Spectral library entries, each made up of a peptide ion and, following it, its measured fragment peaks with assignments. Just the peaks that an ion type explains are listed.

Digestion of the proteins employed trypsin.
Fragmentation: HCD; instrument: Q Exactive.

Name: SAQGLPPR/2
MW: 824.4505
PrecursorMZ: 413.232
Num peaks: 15
60.045 133 a1
70.066 487 immonium P
84.045 216 immonium Q-NH3
86.097 999 immonium L/I
101.071 195 immonium Q
112.087 66 immonium R-NH3
131.081 151 a2
141.065 46 b2-H2O
159.076 113 b2
175.118 349 y1
272.170 78 y2
369.224 161 y3
404.225 50 parent-H2O²⁺
404.718 71 parent-NH3²⁺
539.330 128 y5
Match probability: 0.95

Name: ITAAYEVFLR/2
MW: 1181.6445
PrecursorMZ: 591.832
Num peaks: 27
84.045 22 immonium E-H2O
86.097 999 immonium L/I
102.055 24 immonium E
120.080 353 immonium F
136.075 253 immonium Y
145.097 64 internal-TA-CO
173.091 84 internal-TA
175.118 171 y1
187.143 355 a2
197.127 261 b2-H2O
215.138 242 b2
235.107 61 internal-AY
244.127 77 internal-TAA
268.164 209 b3-H2O
271.175 23 y2-NH3
286.176 59 b3
288.201 873 y2
293.112 21 internal-YE
329.215 17 a4
357.212 23 b4
435.267 81 y3
534.338 146 y4
663.379 201 y5
826.440 350 y6
897.478 270 y7
968.513 607 y8
1069.566 194 y9
Match probability: 0.90

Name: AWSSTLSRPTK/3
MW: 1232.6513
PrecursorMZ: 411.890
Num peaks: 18
86.097 999 immonium L/I
116.070 71 y2-NH3²⁺
129.102 405 y1-H2O
130.086 261 y1-NH3
147.112 396 y1
159.091 360 immonium W
230.128 426 a2
258.122 181 b2
345.216 216 y3
392.736 175 y7-H2O²⁺
393.231 127 y7-NH3²⁺
401.741 193 y7²⁺
445.258 198 y8²⁺
479.767 81 y9-H2O²⁺
488.772 747 y9²⁺
588.343 472 y5
701.428 284 y6
802.475 203 y7
Match probability: 0.99